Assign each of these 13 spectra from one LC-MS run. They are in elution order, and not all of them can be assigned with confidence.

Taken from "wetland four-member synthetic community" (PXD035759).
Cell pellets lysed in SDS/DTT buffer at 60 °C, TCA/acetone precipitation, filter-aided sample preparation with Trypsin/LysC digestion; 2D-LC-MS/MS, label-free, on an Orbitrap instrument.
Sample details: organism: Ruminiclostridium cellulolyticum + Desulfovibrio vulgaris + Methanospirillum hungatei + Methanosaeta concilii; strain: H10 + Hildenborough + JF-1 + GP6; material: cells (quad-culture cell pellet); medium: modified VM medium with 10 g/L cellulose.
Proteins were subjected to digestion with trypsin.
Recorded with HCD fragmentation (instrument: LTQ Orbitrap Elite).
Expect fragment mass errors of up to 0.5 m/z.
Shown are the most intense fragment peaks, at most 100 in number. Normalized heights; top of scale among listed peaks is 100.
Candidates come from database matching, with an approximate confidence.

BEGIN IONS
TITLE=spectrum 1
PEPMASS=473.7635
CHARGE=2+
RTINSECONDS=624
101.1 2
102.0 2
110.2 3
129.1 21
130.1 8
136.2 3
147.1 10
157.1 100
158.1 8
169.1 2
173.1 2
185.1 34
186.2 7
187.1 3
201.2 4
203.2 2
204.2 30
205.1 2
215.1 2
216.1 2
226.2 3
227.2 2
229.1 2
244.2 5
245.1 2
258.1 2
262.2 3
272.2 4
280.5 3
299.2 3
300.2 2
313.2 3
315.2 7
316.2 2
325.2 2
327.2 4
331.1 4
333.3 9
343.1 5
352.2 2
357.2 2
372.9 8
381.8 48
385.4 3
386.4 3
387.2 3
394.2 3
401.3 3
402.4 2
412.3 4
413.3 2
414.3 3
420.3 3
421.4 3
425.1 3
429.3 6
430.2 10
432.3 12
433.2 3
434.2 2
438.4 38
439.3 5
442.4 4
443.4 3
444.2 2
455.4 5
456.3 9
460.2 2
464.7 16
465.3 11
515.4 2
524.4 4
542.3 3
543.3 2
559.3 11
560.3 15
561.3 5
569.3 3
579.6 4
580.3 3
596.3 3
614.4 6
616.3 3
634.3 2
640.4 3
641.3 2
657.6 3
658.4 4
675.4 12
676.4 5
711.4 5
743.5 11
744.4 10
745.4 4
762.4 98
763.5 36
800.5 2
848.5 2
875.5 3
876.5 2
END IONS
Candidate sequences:
- ALSDKVEGK [0.99]
Monoisotopic mass: 945.5131 Da; Error: -0.7 ppm; Explained intensity: 69%; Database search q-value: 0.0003; From protein: Aconitate hydratase (Ccel_2176, B8I485); Taxon: Ruminiclostridium cellulolyticum
Peak labels:
147.1: y(1)
204.2: y(2)
333.3: y(3)
432.3: y(4)
560.3: y(5)
675.4: y(6)
762.4: y(7)
381.8: y(7)++
875.5: y(8)
438.4: y(8)++
185.1: b(2)
272.2: b(3)
387.2: b(4)
515.4: b(5)
614.4: b(6)
743.5: b(7)
800.5: b(8)
129.1: y(1)-H2O
315.2: y(3)-H2O
414.3: y(4)-H2O
542.3: y(5)-H2O
658.4: y(6)-NH3
372.9: y(7)-H2O++
157.1: a(2)
244.2: a(3)
464.7: p-H2O++
433.2: y(4) 13C
561.3: y(5) 13C
676.4: y(6) 13C
763.5: y(7) 13C

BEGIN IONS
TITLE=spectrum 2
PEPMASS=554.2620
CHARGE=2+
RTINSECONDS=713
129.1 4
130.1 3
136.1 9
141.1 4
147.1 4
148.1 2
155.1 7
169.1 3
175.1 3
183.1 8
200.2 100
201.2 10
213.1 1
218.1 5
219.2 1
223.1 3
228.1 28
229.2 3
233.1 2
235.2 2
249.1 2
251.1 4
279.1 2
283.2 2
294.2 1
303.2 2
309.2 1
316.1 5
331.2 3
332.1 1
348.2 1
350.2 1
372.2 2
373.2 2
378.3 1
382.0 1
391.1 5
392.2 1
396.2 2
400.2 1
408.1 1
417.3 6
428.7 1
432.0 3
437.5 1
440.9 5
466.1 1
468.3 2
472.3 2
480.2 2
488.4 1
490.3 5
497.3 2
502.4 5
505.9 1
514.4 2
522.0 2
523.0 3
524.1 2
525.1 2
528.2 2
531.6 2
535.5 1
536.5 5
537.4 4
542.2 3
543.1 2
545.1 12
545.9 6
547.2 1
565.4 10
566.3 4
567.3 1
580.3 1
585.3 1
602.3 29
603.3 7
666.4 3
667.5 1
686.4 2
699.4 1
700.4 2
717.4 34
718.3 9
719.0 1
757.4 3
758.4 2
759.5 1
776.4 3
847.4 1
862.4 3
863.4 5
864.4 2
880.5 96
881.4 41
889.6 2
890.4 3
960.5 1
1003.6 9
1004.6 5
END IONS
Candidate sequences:
- NIYDGQNQR [0.99]
Monoisotopic mass: 1106.5105 Da; Error: -0.9 ppm; Explained intensity: 62%; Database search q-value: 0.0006; From protein: ROK family protein (Ccel_2190, B8I4M8); Taxon: Ruminiclostridium cellulolyticum
Peak labels:
175.1: y(1)
417.3: y(3)
602.3: y(5)
717.4: y(6)
880.5: y(7)
497.3: y(8)++
228.1: b(2)
391.1: b(3)
700.4: y(6)-NH3
862.4: y(7)-H2O
863.4: y(7)-NH3
200.2: a(2)
136.1: imm. Y
392.2: b(3) 13C
603.3: y(5) 13C
718.3: y(6) 13C
864.4: y(7)-NH3 13C
881.4: y(7) 13C

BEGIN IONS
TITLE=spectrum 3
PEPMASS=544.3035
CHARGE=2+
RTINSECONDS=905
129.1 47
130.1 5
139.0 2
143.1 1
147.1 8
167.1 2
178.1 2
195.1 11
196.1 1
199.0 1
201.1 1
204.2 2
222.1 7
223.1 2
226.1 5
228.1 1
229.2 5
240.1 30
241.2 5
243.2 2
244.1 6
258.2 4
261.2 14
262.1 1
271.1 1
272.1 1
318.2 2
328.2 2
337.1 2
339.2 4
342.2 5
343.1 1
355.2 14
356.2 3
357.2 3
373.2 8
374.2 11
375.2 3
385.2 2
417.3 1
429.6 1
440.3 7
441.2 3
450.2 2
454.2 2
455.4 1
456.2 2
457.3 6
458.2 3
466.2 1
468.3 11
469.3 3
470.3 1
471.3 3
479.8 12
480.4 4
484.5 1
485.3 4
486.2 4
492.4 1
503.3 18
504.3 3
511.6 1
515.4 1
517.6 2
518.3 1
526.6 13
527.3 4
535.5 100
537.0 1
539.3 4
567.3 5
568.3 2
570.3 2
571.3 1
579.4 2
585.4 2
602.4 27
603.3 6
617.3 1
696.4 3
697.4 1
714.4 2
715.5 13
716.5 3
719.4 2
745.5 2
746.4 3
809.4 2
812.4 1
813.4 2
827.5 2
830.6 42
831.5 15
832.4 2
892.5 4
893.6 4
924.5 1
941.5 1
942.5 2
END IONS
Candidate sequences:
- EKDIVELNK [0.99]
Monoisotopic mass: 1086.5921 Da; Error: +0.3 ppm; Explained intensity: 68%; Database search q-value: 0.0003; From protein: Large ribosomal subunit protein uL29 (rpmC, B8I7Y7); Taxon: Ruminiclostridium cellulolyticum
Peak labels:
147.1: y(1)
261.2: y(2)
374.2: y(3)
503.3: y(4)
602.4: y(5)
715.5: y(6)
830.6: y(7)
479.8: y(8)++
258.2: b(2)
373.2: b(3)
827.5: b(7)
129.1: y(1)-H2O
244.1: y(2)-NH3
357.2: y(3)-NH3
485.3: y(4)-H2O
813.4: y(7)-NH3
240.1: b(2)-H2O
355.2: b(3)-H2O
468.3: b(4)-H2O
567.3: b(5)-H2O
696.4: b(6)-H2O
809.4: b(7)-H2O
535.5: p-H2O++
375.2: y(3) 13C
504.3: y(4) 13C
603.3: y(5) 13C
716.5: y(6) 13C
831.5: y(7) 13C

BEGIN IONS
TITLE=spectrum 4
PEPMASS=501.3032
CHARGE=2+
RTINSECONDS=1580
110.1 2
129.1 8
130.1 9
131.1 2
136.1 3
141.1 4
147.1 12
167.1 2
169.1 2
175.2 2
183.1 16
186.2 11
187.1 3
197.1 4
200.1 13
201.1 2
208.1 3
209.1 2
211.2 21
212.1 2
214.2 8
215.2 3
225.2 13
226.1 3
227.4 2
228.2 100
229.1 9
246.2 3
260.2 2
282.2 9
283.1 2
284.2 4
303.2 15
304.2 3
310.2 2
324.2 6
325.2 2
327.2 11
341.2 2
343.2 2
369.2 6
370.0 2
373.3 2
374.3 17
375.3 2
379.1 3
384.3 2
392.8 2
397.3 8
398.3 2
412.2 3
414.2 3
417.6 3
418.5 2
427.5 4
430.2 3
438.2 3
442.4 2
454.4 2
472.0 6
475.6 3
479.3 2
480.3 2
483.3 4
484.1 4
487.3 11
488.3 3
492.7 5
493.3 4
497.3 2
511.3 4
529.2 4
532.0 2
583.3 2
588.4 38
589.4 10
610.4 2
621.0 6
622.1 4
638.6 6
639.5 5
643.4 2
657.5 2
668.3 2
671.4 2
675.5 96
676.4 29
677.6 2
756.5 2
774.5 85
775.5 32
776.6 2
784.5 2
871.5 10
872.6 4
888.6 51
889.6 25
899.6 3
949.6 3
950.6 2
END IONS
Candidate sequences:
- INVSTIAGVK [0.99]
Monoisotopic mass: 1000.5917 Da; Error: +0.2 ppm; Explained intensity: 72%; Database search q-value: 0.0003; From protein: Collagenase and related protease-like protein (Ccel_1040, B8I9E2); Taxon: Ruminiclostridium cellulolyticum
Peak labels:
147.1: y(1)
246.2: y(2)
303.2: y(3)
374.3: y(4)
487.3: y(5)
588.4: y(6)
675.5: y(7)
774.5: y(8)
888.6: y(9)
228.2: b(2)
327.2: b(3)
414.2: b(4)
129.1: y(1)-H2O
130.1: y(1)-NH3
657.5: y(7)-H2O
871.5: y(9)-NH3
211.2: b(2)-NH3
310.2: b(3)-NH3
397.3: b(4)-NH3
497.3: b(5)-H2O
610.4: b(6)-H2O
200.1: a(2)
671.4: a(7)
375.3: y(4) 13C
398.3: b(4)-NH3 13C
488.3: y(5) 13C
589.4: y(6) 13C
676.4: y(7) 13C
775.5: y(8) 13C
872.6: y(9)-NH3 13C
889.6: y(9) 13C

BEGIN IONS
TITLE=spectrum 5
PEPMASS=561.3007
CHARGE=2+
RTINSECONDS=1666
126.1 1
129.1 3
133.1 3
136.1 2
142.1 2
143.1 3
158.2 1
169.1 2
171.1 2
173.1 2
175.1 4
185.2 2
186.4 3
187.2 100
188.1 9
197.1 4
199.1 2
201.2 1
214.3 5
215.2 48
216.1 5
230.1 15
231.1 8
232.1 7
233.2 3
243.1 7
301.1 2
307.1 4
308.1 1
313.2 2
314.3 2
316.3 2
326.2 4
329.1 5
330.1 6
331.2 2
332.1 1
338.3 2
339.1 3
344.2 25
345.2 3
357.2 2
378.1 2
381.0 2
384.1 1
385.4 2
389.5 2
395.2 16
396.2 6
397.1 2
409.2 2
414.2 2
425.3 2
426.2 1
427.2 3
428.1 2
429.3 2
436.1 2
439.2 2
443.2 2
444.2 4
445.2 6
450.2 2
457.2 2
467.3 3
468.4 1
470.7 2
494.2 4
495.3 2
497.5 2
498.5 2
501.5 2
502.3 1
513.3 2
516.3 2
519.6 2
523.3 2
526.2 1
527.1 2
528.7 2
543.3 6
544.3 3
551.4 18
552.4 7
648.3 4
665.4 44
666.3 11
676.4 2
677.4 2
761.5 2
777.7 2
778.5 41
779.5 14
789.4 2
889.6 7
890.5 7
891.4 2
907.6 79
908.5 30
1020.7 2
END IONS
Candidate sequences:
- TLEINGVGYR [0.99]
Monoisotopic mass: 1120.5877 Da; Error: -0.7 ppm; Explained intensity: 68%; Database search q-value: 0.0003; From protein: Large ribosomal subunit protein uL6 (rplF, B8I7Z4); Taxon: Ruminiclostridium cellulolyticum
Peak labels:
175.1: y(1)
338.3: y(2)
395.2: y(3)
494.2: y(4)
551.4: y(5)
665.4: y(6)
778.5: y(7)
907.6: y(8)
215.2: b(2)
344.2: b(3)
457.2: b(4)
648.3: y(6)-NH3
889.6: y(8)-H2O
197.1: b(2)-H2O
326.2: b(3)-H2O
187.2: a(2)
429.3: a(4)
543.3: a(5)
396.2: y(3) 13C
666.3: y(6) 13C
779.5: y(7) 13C
908.5: y(8) 13C

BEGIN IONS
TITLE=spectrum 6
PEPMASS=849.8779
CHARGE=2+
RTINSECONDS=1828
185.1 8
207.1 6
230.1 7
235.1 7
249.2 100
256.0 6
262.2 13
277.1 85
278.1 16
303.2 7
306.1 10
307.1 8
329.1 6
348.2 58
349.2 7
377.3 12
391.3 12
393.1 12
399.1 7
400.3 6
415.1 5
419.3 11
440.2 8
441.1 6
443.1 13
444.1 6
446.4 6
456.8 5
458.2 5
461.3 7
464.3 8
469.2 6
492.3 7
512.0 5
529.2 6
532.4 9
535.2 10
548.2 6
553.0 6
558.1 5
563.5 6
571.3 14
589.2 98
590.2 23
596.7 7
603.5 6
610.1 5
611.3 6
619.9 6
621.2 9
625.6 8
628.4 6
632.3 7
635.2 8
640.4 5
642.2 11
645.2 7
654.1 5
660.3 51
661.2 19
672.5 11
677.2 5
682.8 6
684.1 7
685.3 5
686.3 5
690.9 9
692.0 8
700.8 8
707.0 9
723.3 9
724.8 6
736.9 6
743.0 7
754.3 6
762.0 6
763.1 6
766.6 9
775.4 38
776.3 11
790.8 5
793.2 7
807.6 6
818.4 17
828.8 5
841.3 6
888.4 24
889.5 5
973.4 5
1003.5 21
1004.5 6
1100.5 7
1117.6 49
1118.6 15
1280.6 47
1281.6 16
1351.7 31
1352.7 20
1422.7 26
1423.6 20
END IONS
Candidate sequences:
- YLAAYNDIDAPDDDK [0.99]
Monoisotopic mass: 1697.7421 Da; Error: -0.5 ppm; Explained intensity: 62%; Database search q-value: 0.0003; From protein: Nigerythrin (ngr, P30820); Taxon: Nitratidesulfovibrio vulgaris
Peak labels:
262.2: y(2)
377.3: y(3)
492.3: y(4)
589.2: y(5)
660.3: y(6)
775.4: y(7)
888.4: y(8)
1003.5: y(9)
1117.6: y(10)
1280.6: y(11)
1351.7: y(12)
1422.7: y(13)
277.1: b(2)
348.2: b(3)
419.3: b(4)
571.3: y(5)-H2O
1100.5: y(10)-NH3
249.2: a(2)
391.3: a(4)
590.2: y(5) 13C
661.2: y(6) 13C
776.3: y(7) 13C
889.5: y(8) 13C
1004.5: y(9) 13C
1118.6: y(10) 13C
1281.6: y(11) 13C
1352.7: y(12) 13C
1423.6: y(13) 13C

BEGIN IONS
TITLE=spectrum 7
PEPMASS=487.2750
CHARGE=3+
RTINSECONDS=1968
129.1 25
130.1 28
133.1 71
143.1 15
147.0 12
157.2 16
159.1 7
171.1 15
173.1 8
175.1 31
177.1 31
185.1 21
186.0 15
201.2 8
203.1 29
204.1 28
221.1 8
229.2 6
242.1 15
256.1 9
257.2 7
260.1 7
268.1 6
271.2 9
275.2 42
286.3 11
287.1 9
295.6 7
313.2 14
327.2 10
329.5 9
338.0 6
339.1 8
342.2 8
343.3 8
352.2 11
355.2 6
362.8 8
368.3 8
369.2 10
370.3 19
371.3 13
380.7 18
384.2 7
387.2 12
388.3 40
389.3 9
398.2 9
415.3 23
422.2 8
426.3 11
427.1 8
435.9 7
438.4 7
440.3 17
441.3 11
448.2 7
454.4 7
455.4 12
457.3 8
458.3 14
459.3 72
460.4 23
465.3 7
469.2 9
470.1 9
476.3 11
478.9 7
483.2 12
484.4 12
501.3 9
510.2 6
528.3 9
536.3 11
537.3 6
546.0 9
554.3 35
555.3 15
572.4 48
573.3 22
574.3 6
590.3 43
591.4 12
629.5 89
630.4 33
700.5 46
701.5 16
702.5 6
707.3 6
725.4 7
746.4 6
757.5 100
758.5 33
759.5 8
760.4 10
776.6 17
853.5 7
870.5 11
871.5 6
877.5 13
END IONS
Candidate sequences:
- TTTTANIGAGLALAGK [0.99]
Monoisotopic mass: 1458.8042 Da; Error: -0.7 ppm; Explained intensity: 50%; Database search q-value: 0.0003; From protein: Septum site-determining protein MinD (Ccel_2558, B8I6C1); Taxon: Ruminiclostridium cellulolyticum
Peak labels:
147.0: y(1)
204.1: y(2)
275.2: y(3)
388.3: y(4)
459.3: y(5)
572.4: y(6)
629.5: y(7)
700.5: y(8)
757.5: y(9)
870.5: y(10)
203.1: b(2)
476.3: b(5)
590.3: b(6)
760.4: b(8)
380.7: b(8)++
501.3: b(11)++
130.1: y(1)-NH3
853.5: y(10)-NH3
185.1: b(2)-H2O
458.3: b(5)-H2O
175.1: a(2)
448.2: a(5)
389.3: y(4) 13C
460.4: y(5) 13C
591.4: b(6) 13C
630.4: y(7) 13C
701.5: y(8) 13C
758.5: y(9) 13C

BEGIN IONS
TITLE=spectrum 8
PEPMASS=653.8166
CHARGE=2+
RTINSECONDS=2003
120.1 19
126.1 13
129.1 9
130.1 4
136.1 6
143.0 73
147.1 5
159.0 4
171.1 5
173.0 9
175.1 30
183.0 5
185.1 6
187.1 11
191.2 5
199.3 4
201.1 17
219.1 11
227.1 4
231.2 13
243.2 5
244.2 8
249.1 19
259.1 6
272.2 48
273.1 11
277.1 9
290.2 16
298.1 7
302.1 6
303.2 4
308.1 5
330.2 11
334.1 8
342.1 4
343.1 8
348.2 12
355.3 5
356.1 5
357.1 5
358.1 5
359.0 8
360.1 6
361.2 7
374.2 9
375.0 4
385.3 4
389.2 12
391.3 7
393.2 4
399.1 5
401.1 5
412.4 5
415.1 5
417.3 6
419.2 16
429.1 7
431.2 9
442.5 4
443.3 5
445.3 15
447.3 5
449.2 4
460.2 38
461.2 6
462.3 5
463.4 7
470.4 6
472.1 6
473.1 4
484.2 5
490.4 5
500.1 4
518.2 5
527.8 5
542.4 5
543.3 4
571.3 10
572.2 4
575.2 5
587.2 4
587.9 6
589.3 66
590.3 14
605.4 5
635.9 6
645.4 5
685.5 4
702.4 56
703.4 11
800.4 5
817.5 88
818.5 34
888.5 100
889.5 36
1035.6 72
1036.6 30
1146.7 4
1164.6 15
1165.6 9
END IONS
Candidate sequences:
- AAEFADIEAVDR [0.99]
Monoisotopic mass: 1305.6201 Da; Error: -1.1 ppm; Explained intensity: 65%; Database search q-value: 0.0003; From protein: Phage transcriptional regulator, RinA family (Ccel_3053, B8I913); Taxon: Ruminiclostridium cellulolyticum
Peak labels:
175.1: y(1)
290.2: y(2)
389.2: y(3)
460.2: y(4)
589.3: y(5)
702.4: y(6)
817.5: y(7)
888.5: y(8)
1035.6: y(9)
518.2: y(9)++
1164.6: y(10)
143.0: b(2)
272.2: b(3)
419.2: b(4)
443.3: y(4)-NH3
571.3: y(5)-H2O
800.4: y(7)-NH3
126.1: b(2)-NH3
401.1: b(4)-H2O
587.2: b(6)-H2O
244.2: a(3)
391.3: a(4)
120.1: imm. F
461.2: y(4) 13C
590.3: y(5) 13C
703.4: y(6) 13C
818.5: y(7) 13C
889.5: y(8) 13C
1036.6: y(9) 13C
1165.6: y(10) 13C

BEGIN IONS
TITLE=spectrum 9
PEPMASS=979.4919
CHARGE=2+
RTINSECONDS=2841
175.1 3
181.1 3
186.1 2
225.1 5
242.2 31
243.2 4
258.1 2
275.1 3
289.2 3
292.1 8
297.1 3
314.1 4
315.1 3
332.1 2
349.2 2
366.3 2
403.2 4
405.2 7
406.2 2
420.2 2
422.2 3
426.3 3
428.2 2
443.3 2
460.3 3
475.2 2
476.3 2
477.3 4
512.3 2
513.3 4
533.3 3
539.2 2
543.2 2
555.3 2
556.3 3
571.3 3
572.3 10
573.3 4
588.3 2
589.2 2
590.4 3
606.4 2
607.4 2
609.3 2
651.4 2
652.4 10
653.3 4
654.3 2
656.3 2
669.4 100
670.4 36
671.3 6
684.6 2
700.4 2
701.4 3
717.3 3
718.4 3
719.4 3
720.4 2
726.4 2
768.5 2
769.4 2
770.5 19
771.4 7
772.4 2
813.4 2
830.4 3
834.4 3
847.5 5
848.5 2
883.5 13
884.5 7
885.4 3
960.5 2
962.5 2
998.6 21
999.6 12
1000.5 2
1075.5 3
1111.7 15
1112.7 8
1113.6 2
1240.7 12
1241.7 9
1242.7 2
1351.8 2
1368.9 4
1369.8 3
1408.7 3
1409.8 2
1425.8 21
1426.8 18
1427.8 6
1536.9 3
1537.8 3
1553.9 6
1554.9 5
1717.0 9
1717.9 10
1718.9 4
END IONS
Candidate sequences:
- IQYQGQEIDLTPPWNR [0.99]
Monoisotopic mass: 1956.9694 Da; Error: -0.1 ppm; Explained intensity: 74%; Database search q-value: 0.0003; From protein: Lysine--tRNA ligase (lysS, B8I5W4); Taxon: Ruminiclostridium cellulolyticum
Peak labels:
175.1: y(1)
289.2: y(2)
669.4: y(5)
770.5: y(6)
883.5: y(7)
998.6: y(8)
1111.7: y(9)
1240.7: y(10)
1425.8: y(12)
1553.9: y(13)
1717.0: y(14)
242.2: b(2)
405.2: b(3)
533.3: b(4)
590.4: b(5)
718.4: b(6)
847.5: b(7)
960.5: b(8)
1075.5: b(9)
651.4: y(5)-H2O
652.4: y(5)-NH3
1351.8: y(11)-NH3
1408.7: y(12)-NH3
1536.9: y(13)-NH3
225.1: b(2)-NH3
700.4: b(6)-H2O
701.4: b(6)-NH3
830.4: b(7)-NH3
572.3: y(4) or b(5)-H2O
406.2: b(3) 13C
653.3: y(5)-NH3 13C
670.4: y(5) 13C
771.4: y(6) 13C
848.5: b(7) 13C
884.5: y(7) 13C
999.6: y(8) 13C
1112.7: y(9) 13C
1241.7: y(10) 13C
1409.8: y(12)-NH3 13C
1426.8: y(12) 13C
1537.8: y(13)-NH3 13C
1554.9: y(13) 13C
1717.9: y(14) 13C

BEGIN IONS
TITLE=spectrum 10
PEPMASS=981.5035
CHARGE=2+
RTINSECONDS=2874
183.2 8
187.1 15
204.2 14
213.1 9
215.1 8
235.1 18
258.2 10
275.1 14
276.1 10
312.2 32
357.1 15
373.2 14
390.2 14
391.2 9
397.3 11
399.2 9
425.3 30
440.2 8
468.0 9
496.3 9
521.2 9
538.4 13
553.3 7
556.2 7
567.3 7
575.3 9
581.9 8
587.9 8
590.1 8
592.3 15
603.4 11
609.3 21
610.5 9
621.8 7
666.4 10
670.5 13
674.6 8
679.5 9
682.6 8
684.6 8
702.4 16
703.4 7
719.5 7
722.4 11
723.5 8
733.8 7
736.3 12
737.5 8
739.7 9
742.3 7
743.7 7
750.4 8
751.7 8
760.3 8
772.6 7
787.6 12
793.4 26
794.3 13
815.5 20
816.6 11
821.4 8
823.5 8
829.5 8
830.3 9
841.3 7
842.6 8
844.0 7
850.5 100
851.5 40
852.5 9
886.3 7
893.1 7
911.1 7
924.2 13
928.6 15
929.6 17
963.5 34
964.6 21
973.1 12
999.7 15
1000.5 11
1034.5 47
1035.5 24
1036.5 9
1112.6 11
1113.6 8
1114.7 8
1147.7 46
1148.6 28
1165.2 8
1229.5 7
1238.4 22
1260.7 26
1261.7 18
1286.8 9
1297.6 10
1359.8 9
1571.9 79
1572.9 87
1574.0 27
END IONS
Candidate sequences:
- DFKPDVIIAIGGGSAMDAGK [0.99]
Monoisotopic mass: 1960.9928 Da; Error: -0.2 ppm; Explained intensity: 60%; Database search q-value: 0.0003; From protein: Aldehyde-alcohol dehydrogenase (Ccel_3198, B8I0G2); Taxon: Ruminiclostridium cellulolyticum
Peak labels:
204.2: y(2)
275.1: y(3)
390.2: y(4)
521.2: y(5)
592.3: y(6)
679.5: y(7)
736.3: y(8)
793.4: y(9)
850.5: y(10)
963.5: y(11)
1034.5: y(12)
1147.7: y(13)
1260.7: y(14)
1359.8: y(15)
1571.9: y(17)
924.2: y(19)++
391.2: b(3)
603.4: b(5)
702.4: b(6)
815.5: b(7)
928.6: b(8)
999.7: b(9)
1112.6: b(10)
1572.9: b(16)
258.2: y(3)-NH3
719.5: y(8)-NH3
235.1: a(2)
373.2: y(4)-NH3 or b(3)-H2O
575.3: a(5) or y(6)-NH3
703.4: b(6) 13C
794.3: y(9) 13C
816.6: b(7) 13C
851.5: y(10) 13C
964.6: y(11) 13C
1000.5: b(9) 13C
1035.5: y(12) 13C
1113.6: b(10) 13C
1148.6: y(13) 13C
1261.7: y(14) 13C
1574.0: b(16) 13C

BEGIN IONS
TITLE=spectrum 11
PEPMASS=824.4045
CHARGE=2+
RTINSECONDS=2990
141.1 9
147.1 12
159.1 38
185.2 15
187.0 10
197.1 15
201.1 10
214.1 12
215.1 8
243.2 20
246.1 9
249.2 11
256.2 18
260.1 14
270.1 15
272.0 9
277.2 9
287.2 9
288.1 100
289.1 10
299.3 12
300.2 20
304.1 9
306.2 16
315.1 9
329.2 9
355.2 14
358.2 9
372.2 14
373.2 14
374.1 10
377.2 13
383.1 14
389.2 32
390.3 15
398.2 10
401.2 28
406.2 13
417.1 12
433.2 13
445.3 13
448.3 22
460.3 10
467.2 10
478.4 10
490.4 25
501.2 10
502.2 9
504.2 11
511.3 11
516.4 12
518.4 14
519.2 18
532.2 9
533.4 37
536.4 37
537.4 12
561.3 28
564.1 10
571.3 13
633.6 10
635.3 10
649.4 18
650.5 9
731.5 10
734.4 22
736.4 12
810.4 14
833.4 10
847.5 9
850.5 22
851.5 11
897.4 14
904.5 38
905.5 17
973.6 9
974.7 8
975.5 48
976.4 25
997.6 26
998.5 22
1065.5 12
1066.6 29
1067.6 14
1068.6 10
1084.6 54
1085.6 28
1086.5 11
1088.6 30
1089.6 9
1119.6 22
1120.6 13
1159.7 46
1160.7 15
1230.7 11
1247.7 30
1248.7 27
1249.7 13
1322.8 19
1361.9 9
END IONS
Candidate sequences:
- TGELYSFNSLFNQK [0.99]
Monoisotopic mass: 1646.7940 Da; Error: +0.2 ppm; Explained intensity: 34%; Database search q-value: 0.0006; From protein: Copper amine oxidase domain protein (Ccel_1942, B8I3E7); Taxon: Ruminiclostridium cellulolyticum
Peak labels:
147.1: y(1)
389.2: y(3)
536.4: y(4)
649.4: y(5)
736.4: y(6)
850.5: y(7)
997.6: y(8)
1084.6: y(9)
1247.7: y(10)
159.1: b(2)
288.1: b(3)
401.2: b(4)
564.1: b(5)
372.2: y(3)-NH3
833.4: y(7)-NH3
141.1: b(2)-H2O
270.1: b(3)-H2O
260.1: a(3)
373.2: a(4)
537.4: y(4) 13C
650.5: y(5) 13C
851.5: y(7) 13C
1085.6: y(9) 13C
1248.7: y(10) 13C

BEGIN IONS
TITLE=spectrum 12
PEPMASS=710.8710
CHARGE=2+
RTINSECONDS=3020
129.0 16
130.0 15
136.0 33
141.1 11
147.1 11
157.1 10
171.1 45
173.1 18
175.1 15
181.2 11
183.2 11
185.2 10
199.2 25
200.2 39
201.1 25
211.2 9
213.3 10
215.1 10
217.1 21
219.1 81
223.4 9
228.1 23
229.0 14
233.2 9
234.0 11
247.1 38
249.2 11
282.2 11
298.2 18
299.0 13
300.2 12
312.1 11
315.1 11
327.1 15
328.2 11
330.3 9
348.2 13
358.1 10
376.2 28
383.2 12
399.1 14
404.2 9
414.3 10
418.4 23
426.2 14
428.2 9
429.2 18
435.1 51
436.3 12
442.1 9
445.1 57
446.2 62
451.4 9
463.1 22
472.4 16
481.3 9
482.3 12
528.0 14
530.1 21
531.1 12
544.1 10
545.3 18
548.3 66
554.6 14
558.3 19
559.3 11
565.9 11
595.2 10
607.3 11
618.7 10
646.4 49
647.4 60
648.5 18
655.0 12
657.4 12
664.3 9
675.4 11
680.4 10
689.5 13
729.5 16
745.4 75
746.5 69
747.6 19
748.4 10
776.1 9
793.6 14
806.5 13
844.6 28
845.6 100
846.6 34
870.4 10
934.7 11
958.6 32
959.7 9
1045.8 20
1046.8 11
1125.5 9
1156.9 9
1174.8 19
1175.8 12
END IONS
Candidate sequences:
- DMESIVVVLSNSK [0.99]
Monoisotopic mass: 1419.7279 Da; Error: -0.3 ppm; Explained intensity: 41%; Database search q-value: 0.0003; From protein: Peptidase S1 and S6 chymotrypsin/Hap (Ccel_1938, B8I3E3); Taxon: Ruminiclostridium cellulolyticum
Peak labels:
147.1: y(1)
548.3: y(5)
647.4: y(6)
746.5: y(7)
845.6: y(8)
958.6: y(9)
1045.8: y(10)
1174.8: y(11)
247.1: b(2)
376.2: b(3)
463.1: b(4)
675.4: b(6)
729.5: y(7)-NH3
358.1: b(3)-H2O
445.1: b(4)-H2O
558.3: b(5)-H2O
219.1: a(2)
348.2: y(3) or a(3)
435.1: y(4) or a(4)
648.5: y(6) 13C
747.6: y(7) 13C
846.6: y(8) 13C
959.7: y(9) 13C
1046.8: y(10) 13C
1175.8: y(11) 13C

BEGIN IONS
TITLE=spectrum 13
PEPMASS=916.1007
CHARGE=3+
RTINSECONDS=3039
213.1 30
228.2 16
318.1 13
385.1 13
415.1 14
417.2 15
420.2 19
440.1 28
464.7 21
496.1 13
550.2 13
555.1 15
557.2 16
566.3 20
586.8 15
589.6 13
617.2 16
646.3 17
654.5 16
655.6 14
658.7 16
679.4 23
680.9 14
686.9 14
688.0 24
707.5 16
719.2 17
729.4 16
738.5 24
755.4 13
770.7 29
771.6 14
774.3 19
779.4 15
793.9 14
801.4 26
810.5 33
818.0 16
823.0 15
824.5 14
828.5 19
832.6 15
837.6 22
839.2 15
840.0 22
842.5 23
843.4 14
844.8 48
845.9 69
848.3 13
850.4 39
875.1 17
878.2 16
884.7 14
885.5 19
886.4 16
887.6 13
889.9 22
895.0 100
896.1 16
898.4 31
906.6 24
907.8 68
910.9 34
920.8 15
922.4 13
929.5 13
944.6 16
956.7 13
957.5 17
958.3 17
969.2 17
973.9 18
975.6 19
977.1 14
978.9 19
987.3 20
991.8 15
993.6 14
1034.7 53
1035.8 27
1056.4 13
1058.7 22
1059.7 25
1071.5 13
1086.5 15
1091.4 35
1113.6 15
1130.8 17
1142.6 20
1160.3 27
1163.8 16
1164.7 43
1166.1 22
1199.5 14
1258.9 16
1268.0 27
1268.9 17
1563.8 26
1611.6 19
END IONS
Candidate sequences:
- LVSEHIYDLAM(ox)MSHQTLEPDAMAK [0.45]
- LVSEHIYDLAMM(ox)SHQTLEPDAMAK [0.35]
Too few site-determining ions to place the modification firmly.
Peak labels, taking the likeliest candidate:
420.2: y(4)
975.6: y(9)
839.2: y(15)++
895.0: y(16)++
1034.7: y(18)++
1091.4: y(19)++
1268.0: y(22)++
213.1: b(2)
566.3: b(5)
679.4: b(6)
842.5: b(7)
957.5: b(8)
993.6: b(17)++
1199.5: b(21)++
824.5: b(7)-H2O
843.4: b(7) 13C